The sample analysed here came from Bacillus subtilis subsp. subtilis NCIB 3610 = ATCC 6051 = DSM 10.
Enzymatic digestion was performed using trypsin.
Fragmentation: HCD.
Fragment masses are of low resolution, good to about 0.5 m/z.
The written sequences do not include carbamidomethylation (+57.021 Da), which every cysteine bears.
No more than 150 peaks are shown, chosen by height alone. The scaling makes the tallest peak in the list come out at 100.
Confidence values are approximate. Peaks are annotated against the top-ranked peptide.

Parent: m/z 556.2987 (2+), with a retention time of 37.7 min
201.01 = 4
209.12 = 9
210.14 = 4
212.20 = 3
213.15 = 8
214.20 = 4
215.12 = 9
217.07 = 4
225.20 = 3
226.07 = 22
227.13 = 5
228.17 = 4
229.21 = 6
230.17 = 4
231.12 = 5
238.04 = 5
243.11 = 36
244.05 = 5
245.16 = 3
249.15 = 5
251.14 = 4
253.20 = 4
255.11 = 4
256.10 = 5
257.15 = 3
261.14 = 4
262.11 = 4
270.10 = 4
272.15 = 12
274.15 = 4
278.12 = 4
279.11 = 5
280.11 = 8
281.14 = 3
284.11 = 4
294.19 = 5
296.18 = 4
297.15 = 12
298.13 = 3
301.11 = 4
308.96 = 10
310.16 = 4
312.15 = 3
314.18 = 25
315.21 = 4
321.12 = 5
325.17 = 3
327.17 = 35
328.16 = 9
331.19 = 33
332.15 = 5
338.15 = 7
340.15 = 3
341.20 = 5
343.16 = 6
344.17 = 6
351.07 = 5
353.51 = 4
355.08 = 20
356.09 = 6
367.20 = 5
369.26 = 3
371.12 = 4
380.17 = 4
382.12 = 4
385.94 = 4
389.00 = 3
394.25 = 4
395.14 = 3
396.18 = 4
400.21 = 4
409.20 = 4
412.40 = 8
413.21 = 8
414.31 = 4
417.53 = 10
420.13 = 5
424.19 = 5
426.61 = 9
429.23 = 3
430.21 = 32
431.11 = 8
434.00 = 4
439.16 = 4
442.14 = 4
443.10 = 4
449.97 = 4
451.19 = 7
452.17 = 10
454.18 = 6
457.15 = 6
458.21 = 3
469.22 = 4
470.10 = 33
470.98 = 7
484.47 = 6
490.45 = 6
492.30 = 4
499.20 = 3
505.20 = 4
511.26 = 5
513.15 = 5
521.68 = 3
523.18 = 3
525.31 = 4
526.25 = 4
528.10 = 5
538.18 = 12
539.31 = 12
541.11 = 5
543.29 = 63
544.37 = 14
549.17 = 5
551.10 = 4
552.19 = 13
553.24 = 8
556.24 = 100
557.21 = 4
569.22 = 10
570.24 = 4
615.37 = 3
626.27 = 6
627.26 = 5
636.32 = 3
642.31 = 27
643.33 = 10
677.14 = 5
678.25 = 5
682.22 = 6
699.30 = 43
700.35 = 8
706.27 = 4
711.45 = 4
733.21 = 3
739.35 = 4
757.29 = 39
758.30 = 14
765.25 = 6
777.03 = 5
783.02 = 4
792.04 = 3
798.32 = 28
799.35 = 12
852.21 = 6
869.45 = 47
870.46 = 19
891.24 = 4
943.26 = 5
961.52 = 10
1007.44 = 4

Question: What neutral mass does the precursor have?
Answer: Applying (m/z − 1.00728) × 2 yields 1110.583 Da.

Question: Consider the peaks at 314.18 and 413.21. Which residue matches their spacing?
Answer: gap=99.03; residue=valine (V); residue mass=99.07

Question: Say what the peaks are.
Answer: y2 = 338.15 | y3 = 451.19 | y4 = 552.19 | y5 = 699.30 | y6 = 798.32 | y7 = 869.45 | b2 = 243.11 | b3 = 314.18 | b4 = 413.21 | b2-NH3 = 226.07 | b3-H2O = 296.18 | b3-NH3 = 297.15 | b4-NH3 = 396.18 | a2 = 215.12 | y5 13C = 700.35 | y6 13C = 799.35 | y7 13C = 870.46

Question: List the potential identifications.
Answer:
1) NQAVFTIYR - confident

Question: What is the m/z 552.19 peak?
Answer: The ion y4 gives the peak at m/z 552.19; it corresponds to the last 4 residues (TIYR), charge 1+.

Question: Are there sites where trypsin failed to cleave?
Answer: Zero.

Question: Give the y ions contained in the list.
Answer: y2, y3, y4, y5, y6 and y7.

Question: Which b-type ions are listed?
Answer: b2, b3 and b4.